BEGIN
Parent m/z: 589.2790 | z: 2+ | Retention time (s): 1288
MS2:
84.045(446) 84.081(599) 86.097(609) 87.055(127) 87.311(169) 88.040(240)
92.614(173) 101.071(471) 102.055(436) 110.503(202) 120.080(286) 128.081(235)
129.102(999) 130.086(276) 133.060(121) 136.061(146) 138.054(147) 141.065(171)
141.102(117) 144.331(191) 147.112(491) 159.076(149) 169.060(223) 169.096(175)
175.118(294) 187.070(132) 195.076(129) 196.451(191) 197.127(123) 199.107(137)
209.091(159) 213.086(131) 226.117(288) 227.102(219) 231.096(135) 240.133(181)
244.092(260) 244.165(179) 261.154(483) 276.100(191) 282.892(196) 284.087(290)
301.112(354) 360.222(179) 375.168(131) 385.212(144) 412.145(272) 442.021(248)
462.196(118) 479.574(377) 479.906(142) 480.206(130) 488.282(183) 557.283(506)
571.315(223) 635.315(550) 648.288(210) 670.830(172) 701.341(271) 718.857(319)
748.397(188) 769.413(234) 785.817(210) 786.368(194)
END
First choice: EGDQIM[Oxidation]QVNK (confidence 0.99)
Molecular formula: C47H80N14O19S; Calculated mass: 1176.5445 Da; Precursor mass error: -0.9 ppm; Bonds covered: 7 of 9; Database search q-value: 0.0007; Protein: Tight junction protein 3 (tjp3, A0A671U5G7); Organism: Sparus aurata
Peaks accounted for:
147.112 → y1
261.154 → y2
360.222 → y3
488.282 → y4
635.315 → y5
748.397 → y6
187.070 → b2
129.102 → y1-H2O
130.086 → y1-NH3
571.315 → y5-CH4SO
169.060 → b2-H2O
284.087 → b3-H2O
412.145 → b4-H2O
102.055 → a1
159.076 → a2
301.112 → int GDQ
375.168 → int M[Oxidation]QV
84.045 → imm(E-H2O)
84.081 → imm(K-NH3)
86.097 → imm(L/I)
87.055 → imm(N)
88.040 → imm(D)
101.071 → imm(Q)

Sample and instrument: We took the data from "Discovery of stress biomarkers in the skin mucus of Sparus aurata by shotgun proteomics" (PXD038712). The sample comes from Sparus aurata. Sample conditions: material: skin mucus; treatment: hypoxia. Proteolysis was carried out with trypsin. Source instrument: Q Exactive.